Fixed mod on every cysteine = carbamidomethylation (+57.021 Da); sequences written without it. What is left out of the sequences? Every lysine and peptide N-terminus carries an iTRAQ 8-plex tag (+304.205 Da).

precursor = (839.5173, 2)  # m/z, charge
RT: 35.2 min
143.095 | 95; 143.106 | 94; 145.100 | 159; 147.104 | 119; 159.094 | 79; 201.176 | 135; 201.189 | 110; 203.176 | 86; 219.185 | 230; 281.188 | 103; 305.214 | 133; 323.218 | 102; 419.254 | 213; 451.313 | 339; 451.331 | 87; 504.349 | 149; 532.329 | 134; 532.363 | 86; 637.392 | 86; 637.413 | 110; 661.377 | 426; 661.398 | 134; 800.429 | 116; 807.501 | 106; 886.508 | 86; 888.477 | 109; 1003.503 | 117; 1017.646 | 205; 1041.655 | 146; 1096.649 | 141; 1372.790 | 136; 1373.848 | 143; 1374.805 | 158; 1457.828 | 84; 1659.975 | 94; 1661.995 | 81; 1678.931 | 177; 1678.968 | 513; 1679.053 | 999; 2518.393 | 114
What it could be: {"NLEPLGLWK": "firm, 99%"}
Modified residues: only the fixed ones
Chemical formula: C65[13C]14H128N18[15N]2O19
Monoisotopic mass: 1677.0075 Da
Precursor error: +7.5 ppm
Cleavages seen: 5 of 8
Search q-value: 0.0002
Stretches of unproven order: L2-E3, P4-L5, G6-L7
What each peak is: 661.377 (b3); 451.313 (y1); 419.254 (b1); 1017.646 (y6); 504.349 (a2); 305.214 (cleaved tag); 807.501 (y4); 637.392 (y2); 159.094 (immonium W)

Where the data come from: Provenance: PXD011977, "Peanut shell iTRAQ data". Sample from Arachis hypogaea. Cleaved with trypsin. The instrument was TripleTOF 5600.